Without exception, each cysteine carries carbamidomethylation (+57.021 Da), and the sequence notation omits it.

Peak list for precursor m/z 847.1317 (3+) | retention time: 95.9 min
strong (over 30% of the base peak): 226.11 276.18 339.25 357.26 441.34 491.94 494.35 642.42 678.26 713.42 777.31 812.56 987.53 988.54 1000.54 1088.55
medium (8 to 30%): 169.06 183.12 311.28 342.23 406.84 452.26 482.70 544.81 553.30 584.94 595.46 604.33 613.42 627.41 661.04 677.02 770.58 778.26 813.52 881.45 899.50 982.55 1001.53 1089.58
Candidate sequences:
* RADISVAVSTPAGLITPIVSEADTR (secure)
Modified residues: none; Elemental formula: C109H187N31O38; Precursor error: +3.1 ppm; Explained intensity: 72%; Backbone bonds with an ion: 12 of 24; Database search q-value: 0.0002; Precursor neutral mass: 2538.373 Da
Fragment assignments: 276.18 y2+; 357.26 b7++; 406.84 b8++; 494.35 y9++; 544.81 y10++; 584.94 b12++; 604.33 b13-H2O++; 613.42 b13++; 642.42 b6+; 661.04 b14-H2O++; 678.26 y6+; 713.42 b7+; 770.58 y15++; 777.31 y7+; 778.26 y7+ M+1; 812.56 b8+; 813.52 b8+ M+1; 881.45 b9-H2O+; 899.50 b9+; 982.55 b10-H2O+; 987.53 y9+; 988.54 y9+ M+1; 1000.54 b10+; 1001.53 b10+ M+1; 1088.55 y10+; 1089.58 y10+ M+1

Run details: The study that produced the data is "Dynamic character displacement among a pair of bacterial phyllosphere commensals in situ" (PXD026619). The study's record names Rhizobium sp. Leaf68 and Sphingomonas sp. Leaf257. The digest was prepared with trypsin. Instrument: Orbitrap Fusion (fragmentation by HCD). The fragment scans are low resolution (about ±0.5 m/z).